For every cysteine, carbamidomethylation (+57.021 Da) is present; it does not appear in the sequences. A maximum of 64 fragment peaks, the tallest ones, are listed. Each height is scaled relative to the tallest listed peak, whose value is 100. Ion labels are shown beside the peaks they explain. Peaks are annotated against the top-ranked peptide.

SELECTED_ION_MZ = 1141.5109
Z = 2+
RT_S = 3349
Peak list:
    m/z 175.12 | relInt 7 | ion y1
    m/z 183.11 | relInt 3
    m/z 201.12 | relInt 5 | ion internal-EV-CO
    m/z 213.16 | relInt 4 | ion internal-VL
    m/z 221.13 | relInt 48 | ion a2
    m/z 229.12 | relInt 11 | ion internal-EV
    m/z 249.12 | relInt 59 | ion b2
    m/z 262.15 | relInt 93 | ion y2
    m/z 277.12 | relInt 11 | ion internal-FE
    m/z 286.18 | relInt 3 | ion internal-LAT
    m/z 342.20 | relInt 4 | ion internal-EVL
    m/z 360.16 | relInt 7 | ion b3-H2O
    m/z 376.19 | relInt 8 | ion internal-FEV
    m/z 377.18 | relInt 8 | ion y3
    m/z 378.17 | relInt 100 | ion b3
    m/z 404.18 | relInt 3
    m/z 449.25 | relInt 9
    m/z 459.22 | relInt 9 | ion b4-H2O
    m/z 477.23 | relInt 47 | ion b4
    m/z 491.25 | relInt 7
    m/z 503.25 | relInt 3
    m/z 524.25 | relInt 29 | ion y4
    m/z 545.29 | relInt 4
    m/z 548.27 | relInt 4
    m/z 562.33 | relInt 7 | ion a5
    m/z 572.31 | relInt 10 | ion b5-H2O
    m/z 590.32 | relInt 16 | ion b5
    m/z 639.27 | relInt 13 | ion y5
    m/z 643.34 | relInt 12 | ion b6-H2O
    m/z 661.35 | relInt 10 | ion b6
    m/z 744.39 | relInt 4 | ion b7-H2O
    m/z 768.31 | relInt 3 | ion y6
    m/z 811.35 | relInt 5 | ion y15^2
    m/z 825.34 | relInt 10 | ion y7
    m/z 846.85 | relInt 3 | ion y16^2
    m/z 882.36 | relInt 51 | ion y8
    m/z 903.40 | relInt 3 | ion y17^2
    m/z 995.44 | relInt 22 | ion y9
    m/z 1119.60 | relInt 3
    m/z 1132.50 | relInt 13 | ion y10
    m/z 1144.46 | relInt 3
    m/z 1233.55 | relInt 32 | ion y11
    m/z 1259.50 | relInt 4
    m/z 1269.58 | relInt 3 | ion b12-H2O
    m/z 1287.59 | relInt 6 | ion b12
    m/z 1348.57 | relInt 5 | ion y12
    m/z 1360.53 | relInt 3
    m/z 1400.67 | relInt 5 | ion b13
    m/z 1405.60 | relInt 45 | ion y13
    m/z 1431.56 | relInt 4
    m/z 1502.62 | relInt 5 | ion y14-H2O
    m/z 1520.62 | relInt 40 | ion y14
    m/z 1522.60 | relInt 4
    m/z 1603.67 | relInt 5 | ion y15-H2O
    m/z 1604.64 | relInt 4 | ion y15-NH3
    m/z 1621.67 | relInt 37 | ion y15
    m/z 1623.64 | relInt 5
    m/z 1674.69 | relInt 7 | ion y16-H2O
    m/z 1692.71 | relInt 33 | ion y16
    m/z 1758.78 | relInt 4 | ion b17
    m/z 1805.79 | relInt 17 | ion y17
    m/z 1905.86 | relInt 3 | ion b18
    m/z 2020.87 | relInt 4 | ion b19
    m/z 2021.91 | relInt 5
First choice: TFEVLATN[Deamidated]GDTHLGGEDFDSR
Estimated probability: 0.99
Runners-up: none in contention
Modifications: deamidation on N8; Formula: C97H144N26O38; Precursor mass error: -2.7 ppm; Share of listed intensity explained: 93%; Cleavages seen: 19 of 20; Taxon: Escherichia coli; Neutral mass: 2281.007 Da

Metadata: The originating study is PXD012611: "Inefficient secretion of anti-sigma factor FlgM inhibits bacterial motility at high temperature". The sample originates from Escherichia coli. The study compares the proteome and transcriptome of Escherichia coli grown at 37°C and at febrile 42°C to explain why motility drops at high temperature. Proteomes were measured by data-independent acquisition, with a project-specific spectral library built from a pooled peptide sample split into high-pH fractions. Sample conditions: run type: fraction series; material: cells; pool: peptides of all growth temperatures (37°C and 42°C); extract: high pH reversed-phase peptide fraction. The proteins were cleaved with trypsin. MS used: Q Exactive.